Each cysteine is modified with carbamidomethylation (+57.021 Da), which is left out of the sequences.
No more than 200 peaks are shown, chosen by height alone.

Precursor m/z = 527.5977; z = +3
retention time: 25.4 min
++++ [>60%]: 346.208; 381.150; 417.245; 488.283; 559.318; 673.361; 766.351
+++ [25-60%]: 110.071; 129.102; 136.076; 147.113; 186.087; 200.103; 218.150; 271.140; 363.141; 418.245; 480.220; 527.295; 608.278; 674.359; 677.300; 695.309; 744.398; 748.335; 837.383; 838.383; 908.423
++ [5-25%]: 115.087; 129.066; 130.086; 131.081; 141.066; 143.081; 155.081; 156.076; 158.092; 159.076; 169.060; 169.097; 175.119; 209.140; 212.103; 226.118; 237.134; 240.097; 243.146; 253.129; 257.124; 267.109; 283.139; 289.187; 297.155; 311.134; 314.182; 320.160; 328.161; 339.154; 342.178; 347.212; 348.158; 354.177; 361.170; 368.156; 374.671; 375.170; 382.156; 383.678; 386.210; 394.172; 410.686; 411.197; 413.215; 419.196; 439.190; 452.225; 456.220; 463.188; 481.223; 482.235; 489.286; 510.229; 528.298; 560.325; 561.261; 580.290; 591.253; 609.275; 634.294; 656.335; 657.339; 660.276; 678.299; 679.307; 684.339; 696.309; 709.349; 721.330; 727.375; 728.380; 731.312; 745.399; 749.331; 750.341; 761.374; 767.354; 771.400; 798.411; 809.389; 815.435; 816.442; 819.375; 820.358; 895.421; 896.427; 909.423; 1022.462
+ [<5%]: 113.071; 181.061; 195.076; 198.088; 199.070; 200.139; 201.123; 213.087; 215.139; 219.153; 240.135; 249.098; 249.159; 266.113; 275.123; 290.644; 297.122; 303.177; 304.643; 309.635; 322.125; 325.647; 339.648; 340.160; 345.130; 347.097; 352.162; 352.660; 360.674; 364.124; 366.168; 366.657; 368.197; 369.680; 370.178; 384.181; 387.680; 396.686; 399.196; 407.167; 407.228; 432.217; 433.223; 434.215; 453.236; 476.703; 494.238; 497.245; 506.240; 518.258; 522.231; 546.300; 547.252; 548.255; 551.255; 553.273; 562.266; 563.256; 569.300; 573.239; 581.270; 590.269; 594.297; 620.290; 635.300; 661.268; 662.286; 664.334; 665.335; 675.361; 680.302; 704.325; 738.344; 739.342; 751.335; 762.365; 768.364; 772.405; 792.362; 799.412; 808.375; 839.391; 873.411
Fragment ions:
| m/z | ion |
|---|---|
| 147.113 | y1+ +K |
| 218.150 | y2+ +A |
| 289.187 | y3+ +A |
| 346.208 | y4+ +G |
| 417.245 | y5+ +A |
| 488.283 | y6+ +A |
| 559.318 | y7+ +A |
| 673.361 | y8+ +N |
| 744.398 | y9+ +A |
| 815.435 | y10+ +A |
| 381.150 | b3+ +NEH |
| 480.220 | b4+ +V |
| 608.278 | b5+ +Q |
| 304.643 | b5++ |
| 695.309 | b6+ +S |
| 348.158 | b6++ |
| 766.351 | b7+ +A |
| 383.678 | b7++ |
| 837.383 | b8+ +A |
| 419.196 | b8++ |
| 908.423 | b9+ +A |
| 1022.462 | b10+ +N |
| 547.252 | b11++ +A |
| 129.102 | y1-H2O+ |
| 130.086 | y1-NH3+ |
| 200.139 | y2-H2O+ |
| 201.123 | y2-NH3+ |
| 656.335 | y8-NH3+ |
| 727.375 | y9-NH3+ |
| 798.411 | y10-NH3+ |
| 363.141 | b3-H2O+ |
| 364.124 | b3-NH3+ |
| 463.188 | b4-NH3+ |
| 590.269 | b5-H2O+ |
| 591.253 | b5-NH3+ |
| 677.300 | b6-H2O+ |
| 339.154 | b6-H2O++ |
| 339.648 | b6-NH3++ |
| 748.335 | b7-H2O+ |
| 374.671 | b7-H2O++ |
| 819.375 | b8-H2O+ |
| 820.358 | b8-NH3+ |
| 410.686 | b8-NH3++ |
| 452.225 | a4+ |
| 809.389 | a8+ |
| 115.087 | internal AA-CO |
| 129.066 | internal AG |
| 131.081 | internal SA-CO |
| 141.066 | internal SA-H2O |
| 143.081 | internal AA |
| 158.092 | internal AN-CO |
| 159.076 | internal SA |
| 186.087 | internal AN |
| 200.103 | internal AAG |
| 209.140 | internal HV-CO |
| 237.134 | internal HV |
| 249.098 | internal EH-H2O |
| 257.124 | internal AAN |
| 267.109 | internal EH |
| 271.140 | internal AAAG |
| 328.161 | internal AAAN |
| 494.238 | internal EHVQ |
| 110.071 | imm(H) |
| 219.153 | y2+ M+1 |
| 347.212 | y4+ M+1 |
| 375.170 | b7-H2O++ M+1 |
| 382.156 | b3+ M+1 |
| 384.181 | b7++ M+1 |
| 418.245 | y5+ M+1 |
| 481.223 | b4+ M+1 |
| 489.286 | y6+ M+1 |
| 560.325 | y7+ M+1 |
| 657.339 | y8-NH3+ M+1 |
| 674.359 | y8+ M+1 |
| 675.361 | y8+ M+2 |
| 678.299 | b6-H2O+ M+1 |
| 679.307 | b6-H2O+ M+2 |
| 696.309 | b6+ M+1 |
| 728.380 | y9-NH3+ M+1 |
| 745.399 | y9+ M+1 |
| 767.354 | b7+ M+1 |
| 799.412 | y10-NH3+ M+1 |
| 816.442 | y10+ M+1 |
| 838.383 | b8+ M+1 |
| 839.391 | b8+ M+2 |
| 909.423 | b9+ M+1 |
Putative peptide: NEHVQSAAANAAAGAAK
Assignment confidence: very high, 99%
Modifications: none
Theoretical neutral mass: 1579.7703 Da
Intensity explained: 72%
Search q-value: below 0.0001
Source protein: Secretory carrier-associated membrane protein (MEDL_32525, A0A8S3SJW0)
Location: 338-354
Protein's organism: Mytilus edulis

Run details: Derived from Mytilus edulis. Digestive gland mitochondria; Pro-Q Diamond phosphoprotein enrichment; short SDS-PAGE, in-gel reduction, alkylation, trypsin digestion, StageTip cleanup; nano-LC reversed phase ESI-MS/MS on Q Exactive Plus, label-free. Recorded for this sample: material: digestive gland mitochondria; extract: phosphoprotein enrichment; treatment: normoxic control. Digested with trypsin.